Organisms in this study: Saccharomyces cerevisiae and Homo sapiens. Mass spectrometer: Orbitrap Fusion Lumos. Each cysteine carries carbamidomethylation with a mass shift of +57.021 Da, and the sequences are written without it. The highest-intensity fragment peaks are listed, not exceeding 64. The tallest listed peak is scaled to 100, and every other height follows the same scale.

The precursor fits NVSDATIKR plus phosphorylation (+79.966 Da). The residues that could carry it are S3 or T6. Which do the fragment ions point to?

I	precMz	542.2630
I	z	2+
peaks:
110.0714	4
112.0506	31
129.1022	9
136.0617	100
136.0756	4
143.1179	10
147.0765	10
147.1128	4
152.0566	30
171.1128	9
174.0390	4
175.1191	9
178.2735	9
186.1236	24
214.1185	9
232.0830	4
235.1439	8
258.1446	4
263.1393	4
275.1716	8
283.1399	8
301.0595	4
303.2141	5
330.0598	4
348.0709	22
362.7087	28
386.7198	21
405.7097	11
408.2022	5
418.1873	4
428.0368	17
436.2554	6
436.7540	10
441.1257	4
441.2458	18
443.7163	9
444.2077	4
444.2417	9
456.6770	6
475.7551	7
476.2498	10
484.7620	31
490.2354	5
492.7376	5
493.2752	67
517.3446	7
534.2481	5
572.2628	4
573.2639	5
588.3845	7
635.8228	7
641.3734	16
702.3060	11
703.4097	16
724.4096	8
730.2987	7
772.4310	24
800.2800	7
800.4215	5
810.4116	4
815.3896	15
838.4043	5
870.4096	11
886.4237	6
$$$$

On the basis of y4 at 517.3446, y5 at 588.3845 and y6 at 703.4097, the site that fits is S3, not T6. The position is S3, as in NVS(+79.97)DATIKR.

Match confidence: high
Fragment matches:
ion	m/z
y1	175.1191
a2	186.1236
b2	214.1185
b3-H3PO4	283.1399
y2	303.2141
y7-H3PO4^2+	386.7198
y8-H3PO4^2+	436.2554
p-H3PO4^2+	493.2752
y4	517.3446
y5	588.3845
y6	703.4097
y7-H3PO4	772.4310
y7	870.4096